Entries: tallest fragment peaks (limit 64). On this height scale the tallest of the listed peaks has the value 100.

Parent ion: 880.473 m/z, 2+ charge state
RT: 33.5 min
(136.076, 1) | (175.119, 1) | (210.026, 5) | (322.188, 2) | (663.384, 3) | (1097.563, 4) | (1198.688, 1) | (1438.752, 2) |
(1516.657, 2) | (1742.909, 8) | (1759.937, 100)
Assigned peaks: 175.119 (y1); 322.188 (y2); 663.384 (y5); 1097.563 (b10); 1438.752 (b13); 1759.937 (precursor)
Plausible peptides:
  RNLEEAGLVDLVEFR [low]
Measured neutral mass: 1758.931 Da

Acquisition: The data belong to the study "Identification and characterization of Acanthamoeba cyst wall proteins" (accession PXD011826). The sample analysed here came from Acanthamoeba castellanii str. Neff. The sample: strain: Neff; material: purified mature cyst walls. Proteolysis: trypsin.